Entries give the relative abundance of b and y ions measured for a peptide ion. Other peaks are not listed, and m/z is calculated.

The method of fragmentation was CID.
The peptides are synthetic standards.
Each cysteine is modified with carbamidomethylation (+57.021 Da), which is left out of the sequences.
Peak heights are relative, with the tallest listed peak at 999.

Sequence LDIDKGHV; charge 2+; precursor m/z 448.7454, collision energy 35
220.6344 -- 20 "y4^2+"
229.1183 -- 420 "b2"
255.1452 -- 30 "y2"
278.1479 -- 20 "y5^2+"
312.1666 -- 120 "y3"
334.6899 -- 999 "y6^2+"
342.2024 -- 60 "b3"
390.2060 -- 819 "b7^2+"
392.2034 -- 639 "y7^2+"
440.2616 -- 639 "y4"
457.2293 -- 80 "b4"
555.2885 -- 529 "y5"
585.3243 -- 20 "b5"
642.3457 -- 20 "b6"
668.3726 -- 859 "y6"
779.4046 -- 170 "b7"
783.3995 -- 190 "y7"

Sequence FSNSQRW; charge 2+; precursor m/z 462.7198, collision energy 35
205.0972 -- 180 "y1"
235.1077 -- 400 "b2"
345.6695 -- 110 "y5^2+"
349.1506 -- 50 "b3"
361.1983 -- 260 "y2"
389.1855 -- 50 "y6^2+"
436.1827 -- 180 "b4"
489.2568 -- 240 "y3"
564.2413 -- 50 "b5"
576.2889 -- 410 "y4"
690.3318 -- 999 "y5"
720.3423 -- 310 "b6"
777.3638 -- 220 "y6"

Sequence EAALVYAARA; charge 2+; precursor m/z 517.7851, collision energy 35
201.0870 -- 20 "b2"
246.1561 -- 70 "y2"
272.1241 -- 60 "b3"
317.1932 -- 120 "y3"
382.2267 -- 20 "y7^2+"
385.2082 -- 110 "b4"
388.2303 -- 210 "y4"
417.7452 -- 30 "y8^2+"
473.2613 -- 679 "b9^2+"
484.2766 -- 290 "b5"
551.2936 -- 999 "y5"
647.3399 -- 60 "b6"
650.3621 -- 450 "y6"
718.3770 -- 50 "b7"
763.4461 -- 90 "y7"
789.4141 -- 40 "b8"
834.4832 -- 50 "y8"

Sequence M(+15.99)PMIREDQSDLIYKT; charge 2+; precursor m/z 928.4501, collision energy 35
411.2238 -- 163 "y3"
509.2282 -- 46 "b8^2+"
524.3079 -- 70 "y4"
552.7443 -- 46 "b9^2+"
610.2578 -- 209 "b10^2+"
637.3920 -- 256 "y5"
645.3211 -- 70 "b5"
666.7997 -- 325 "b11^2+"
684.3437 -- 46 "y11^2+"
723.3418 -- 186 "b12^2+"
740.8857 -- 23 "y12^2+"
752.4189 -- 93 "y6"
774.3637 -- 116 "b6"
804.8735 -- 349 "b13^2+"
806.4060 -- 93 "y13^2+"
839.4509 -- 186 "y7"
854.9324 -- 23 "y14^2+"
868.9210 -- 674 "b14^2+"
889.3906 -- 558 "b7"
967.5095 -- 302 "y8"
1017.4492 -- 93 "b8"
1082.5364 -- 46 "y9"
1104.4812 -- 46 "b9"
1219.5082 -- 418 "b10"
1332.5923 -- 279 "b11"
1445.6763 -- 999 "b12"
1608.7396 -- 441 "b13"

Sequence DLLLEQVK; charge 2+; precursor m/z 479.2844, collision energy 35
147.1128 -- 30 "y1"
229.1183 -- 509 "b2"
246.1812 -- 30 "y2"
342.2024 -- 470 "b3"
365.2289 -- 140 "y6^2+"
374.2398 -- 60 "y3"
421.7709 -- 10 "y7^2+"
455.2864 -- 260 "b4"
503.2824 -- 490 "y4"
584.3290 -- 50 "b5"
616.3665 -- 999 "y5"
712.3876 -- 30 "b6"
729.4505 -- 999 "y6"
811.4560 -- 130 "b7"

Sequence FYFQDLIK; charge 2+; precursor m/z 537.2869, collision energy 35
260.1969 -- 20 "y2"
311.1390 -- 230 "b2"
373.2809 -- 20 "y3"
382.2211 -- 20 "y6^2+"
458.2074 -- 30 "b3"
488.3079 -- 30 "y4"
616.3665 -- 100 "y5"
701.2930 -- 20 "b5"
763.4349 -- 999 "y6"
814.3770 -- 20 "b6"
926.4982 -- 60 "y7"
927.4611 -- 80 "b7"

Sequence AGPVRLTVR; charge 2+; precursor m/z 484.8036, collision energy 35
175.1190 -- 827 "y1"
226.1186 -- 78 "b3"
241.1477 -- 16 "b5^2+"
274.1874 -- 94 "y2"
297.6897 -- 109 "b6^2+"
322.7137 -- 109 "y5^2+"
325.1870 -- 62 "b4"
348.2136 -- 31 "b7^2+"
372.2480 -- 47 "y6^2+"
375.2350 -- 187 "y3"
397.7478 -- 31 "b8^2+"
420.7743 -- 234 "y7^2+"
449.2851 -- 125 "y8^2+"
488.3191 -- 265 "y4"
594.3722 -- 62 "b6"
644.4202 -- 47 "y5"
695.4199 -- 234 "b7"
743.4886 -- 31 "y6"
794.4883 -- 999 "b8"
840.5414 -- 16 "y7"

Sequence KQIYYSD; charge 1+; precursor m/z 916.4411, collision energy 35
370.2449 -- 140 "b3"
384.1401 -- 60 "y3"
533.3082 -- 330 "b4"
547.2035 -- 40 "y4"
660.2875 -- 120 "y5"
696.3715 -- 999 "b5"
783.4036 -- 509 "b6"
788.3461 -- 110 "y6"

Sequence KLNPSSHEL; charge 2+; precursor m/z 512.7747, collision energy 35
242.1863 -- 60 "b2"
243.1214 -- 160 "y4^2+"
261.1445 -- 30 "y2"
356.2292 -- 90 "b3"
382.7061 -- 260 "b7^2+"
392.1852 -- 10 "y7^2+"
398.2034 -- 60 "y3"
447.2274 -- 999 "b8^2+"
448.7273 -- 10 "y8^2+"
453.2820 -- 20 "b4"
485.2354 -- 90 "y4"
540.3140 -- 10 "b5"
572.2675 -- 20 "y5"
627.3461 -- 50 "b6"
669.3203 -- 340 "y6"
764.4050 -- 260 "b7"
783.3632 -- 220 "y7"
896.4472 -- 180 "y8"

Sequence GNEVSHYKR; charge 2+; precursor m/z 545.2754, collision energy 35
172.0717 -- 70 "b2"
175.1190 -- 175 "y1"
301.1143 -- 280 "b3"
302.1717 -- 53 "y4^2+"
303.2139 -- 105 "y2"
345.6877 -- 70 "y5^2+"
394.1721 -- 18 "b7^2+"
395.2219 -- 175 "y6^2+"
400.1827 -- 70 "b4"
458.2196 -- 35 "b8^2+"
459.7432 -- 280 "y7^2+"
466.2773 -- 263 "y3"
487.2147 -- 140 "b5"
516.7647 -- 456 "y8^2+"
603.3362 -- 315 "y4"
624.2736 -- 105 "b6"
690.3682 -- 999 "y5"
787.3369 -- 245 "b7"
789.4366 -- 280 "y6"
915.4319 -- 263 "b8"
918.4792 -- 70 "y7"

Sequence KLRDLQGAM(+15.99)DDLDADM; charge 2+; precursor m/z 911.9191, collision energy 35
398.2874 -- 43 "b3"
451.1493 -- 14 "y4"
513.3143 -- 143 "b4"
515.2791 -- 14 "b9^2+"
564.2334 -- 71 "y5"
572.7926 -- 43 "b10^2+"
626.3984 -- 71 "b5"
630.3061 -- 71 "b11^2+"
679.2603 -- 43 "y6"
686.8481 -- 114 "b12^2+"
744.3616 -- 628 "b13^2+"
754.4570 -- 214 "b6"
779.8801 -- 214 "b14^2+"
791.3296 -- 14 "y14^2+"
794.2873 -- 29 "y7"
811.4785 -- 71 "b7"
837.3936 -- 999 "b15^2+"
847.8716 -- 171 "y15^2+"
882.5156 -- 128 "b8"
941.3227 -- 29 "y8"
1012.3598 -- 29 "y9"
1029.5510 -- 100 "b9"
1069.3812 -- 43 "y10"
1144.5779 -- 185 "b10"
1197.4398 -- 14 "y11"
1259.6049 -- 185 "b11"
1310.5239 -- 100 "y12"
1581.6520 -- 14 "y14"

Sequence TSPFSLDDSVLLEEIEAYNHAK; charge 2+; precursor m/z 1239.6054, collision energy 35
469.2518 -- 60 "y4"
632.3151 -- 80 "y5"
633.3243 -- 40 "b6"
703.3522 -- 220 "y6"
748.3512 -- 40 "b7"
808.4199 -- 10 "y14^2+"
832.3948 -- 200 "y7"
863.3781 -- 70 "b8"
865.9334 -- 10 "y15^2+"
923.4469 -- 10 "y16^2+"
945.4789 -- 200 "y8"
950.4102 -- 30 "b9"
979.9889 -- 20 "y17^2+"
1023.5049 -- 80 "y18^2+"
1049.4786 -- 80 "b10"
1074.5215 -- 320 "y9"
1097.0392 -- 10 "y19^2+"
1131.0341 -- 20 "b20^2+"
1145.5656 -- 999 "y20^2+"
1162.5626 -- 80 "b11"
1166.5526 -- 30 "b21^2+"
1189.0815 -- 40 "y21^2+"
1203.5641 -- 440 "y10"
1275.6467 -- 50 "b12"
1316.6481 -- 410 "y11"
1404.6893 -- 50 "b13"
1429.7322 -- 519 "y12"
1528.8005 -- 140 "y13"
1533.7319 -- 40 "b14"
1615.8326 -- 270 "y14"
1646.8159 -- 40 "b15"
1730.8595 -- 210 "y15"
1775.8585 -- 50 "b16"
1845.8865 -- 170 "y16"
1846.8956 -- 150 "b17"
1958.9706 -- 40 "y17"

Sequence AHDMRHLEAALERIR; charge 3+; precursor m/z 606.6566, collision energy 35
175.1190 -- 59 "y1"
209.1033 -- 147 "b2"
222.6557 -- 147 "y3^2+"
288.2030 -- 118 "y2"
306.1396 -- 88 "b5^2+"
324.1302 -- 147 "b3"
343.7190 -- 59 "y5^2+"
374.6690 -- 59 "b6^2+"
379.2376 -- 29 "y6^2+"
414.7561 -- 999 "y7^2+"
444.3041 -- 88 "y3"
455.1707 -- 29 "b4"
479.2774 -- 88 "y8^2+"
495.7323 -- 294 "b8^2+"
531.2509 -- 206 "b9^2+"
535.8195 -- 88 "y9^2+"
566.7695 -- 147 "b10^2+"
573.3467 -- 88 "y4"
604.3489 -- 59 "y10^2+"
611.2719 -- 59 "b5"
623.3115 -- 59 "b11^2+"
682.3995 -- 59 "y11^2+"
686.4308 -- 118 "y5"
687.8328 -- 118 "b12^2+"
748.3307 -- 823 "b6"
757.4679 -- 147 "y6"
765.8834 -- 676 "b13^2+"
805.4332 -- 441 "y13^2+"
822.4254 -- 411 "b14^2+"
828.5050 -- 118 "y7"
861.4148 -- 29 "b7"
957.5476 -- 59 "y8"
990.4574 -- 264 "b8"
1374.6583 -- 88 "b12"